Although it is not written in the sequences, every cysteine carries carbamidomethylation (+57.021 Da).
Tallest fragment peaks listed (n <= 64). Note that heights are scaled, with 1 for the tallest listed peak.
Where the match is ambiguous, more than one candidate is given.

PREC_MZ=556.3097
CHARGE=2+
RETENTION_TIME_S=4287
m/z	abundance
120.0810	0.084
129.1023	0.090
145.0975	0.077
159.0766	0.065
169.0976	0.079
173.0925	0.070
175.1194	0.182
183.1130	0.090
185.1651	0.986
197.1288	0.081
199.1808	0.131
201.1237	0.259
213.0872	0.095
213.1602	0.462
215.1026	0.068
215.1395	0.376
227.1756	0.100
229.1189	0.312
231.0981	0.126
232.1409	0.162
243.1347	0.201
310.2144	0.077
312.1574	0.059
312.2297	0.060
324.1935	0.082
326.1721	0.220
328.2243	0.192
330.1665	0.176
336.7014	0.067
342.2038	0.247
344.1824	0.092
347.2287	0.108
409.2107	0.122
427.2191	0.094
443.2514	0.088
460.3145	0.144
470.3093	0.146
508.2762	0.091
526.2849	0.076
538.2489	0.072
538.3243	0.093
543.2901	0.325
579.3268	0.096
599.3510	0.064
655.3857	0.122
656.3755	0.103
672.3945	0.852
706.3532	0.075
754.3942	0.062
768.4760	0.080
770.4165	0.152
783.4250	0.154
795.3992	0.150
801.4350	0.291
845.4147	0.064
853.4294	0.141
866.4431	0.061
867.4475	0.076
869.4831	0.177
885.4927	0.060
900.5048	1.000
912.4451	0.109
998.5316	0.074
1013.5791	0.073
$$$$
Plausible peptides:
1. IEVNLPVDGR (secure, 99%)
Modified residues: none | Precursor mass error: +1.4 ppm | Share of listed intensity explained: 19% | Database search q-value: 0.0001 | Observed mass: 1110.605 Da | Order not shown by the fragments: P6-D8
Annotation: 175.1194 is y1, 215.1395 is a2, 232.1409 is y2, 243.1347 is b2, 324.1935 is b3-H2O, 342.2038 is b3, 543.2901 is y5, 656.3755 is y6, 770.4165 is y7, 869.4831 is y8, 998.5316 is y9
Apparently also in the isolation window: VIVEPDLTVK (2+, m/z 556.83): 213.1602 is b2, 312.2297 is b3, 347.2287 is y3, 460.3145 is y4, 538.3243 is b5, 672.3945 is y6, 801.4350 is y7, 900.5048 is y8

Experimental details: The specimen is from Mycobacterium tuberculosis H37Rv. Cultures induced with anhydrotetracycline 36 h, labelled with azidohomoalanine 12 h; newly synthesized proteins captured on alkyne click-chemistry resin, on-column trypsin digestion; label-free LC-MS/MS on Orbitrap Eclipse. Proteins were proteolysed with trypsin. The mass spectrometer used for acquisition was Orbitrap Eclipse.